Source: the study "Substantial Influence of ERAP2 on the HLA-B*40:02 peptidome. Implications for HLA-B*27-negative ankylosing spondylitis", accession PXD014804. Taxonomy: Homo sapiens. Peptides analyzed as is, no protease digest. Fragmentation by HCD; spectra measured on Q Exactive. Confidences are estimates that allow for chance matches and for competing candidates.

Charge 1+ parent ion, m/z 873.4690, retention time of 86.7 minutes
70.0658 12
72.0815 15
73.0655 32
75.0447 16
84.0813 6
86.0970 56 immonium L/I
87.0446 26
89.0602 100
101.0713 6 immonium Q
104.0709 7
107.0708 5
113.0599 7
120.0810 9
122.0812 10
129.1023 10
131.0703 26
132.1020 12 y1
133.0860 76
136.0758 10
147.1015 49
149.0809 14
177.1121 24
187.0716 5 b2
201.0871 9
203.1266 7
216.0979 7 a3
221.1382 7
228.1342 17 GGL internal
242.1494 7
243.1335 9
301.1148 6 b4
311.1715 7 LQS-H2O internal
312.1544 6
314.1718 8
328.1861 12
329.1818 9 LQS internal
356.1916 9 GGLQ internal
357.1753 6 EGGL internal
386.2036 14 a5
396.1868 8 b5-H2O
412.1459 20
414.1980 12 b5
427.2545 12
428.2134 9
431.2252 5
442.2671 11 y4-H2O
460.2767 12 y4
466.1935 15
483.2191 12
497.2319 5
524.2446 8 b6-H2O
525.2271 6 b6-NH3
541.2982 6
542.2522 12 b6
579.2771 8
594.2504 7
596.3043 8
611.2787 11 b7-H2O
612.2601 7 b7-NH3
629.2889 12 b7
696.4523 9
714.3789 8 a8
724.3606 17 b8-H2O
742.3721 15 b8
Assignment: GEGGLQSLL
Chance of being right: 0.98
Modified residues: none; Elemental formula: C37H64N10O14; Theoretical neutral mass: 872.4603 Da; Bonds covered: 6 of 8; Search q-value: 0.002; Source protein: Proteasomal ubiquitin receptor ADRM1 (ADRM1, Q16186); Protein positions: 152-160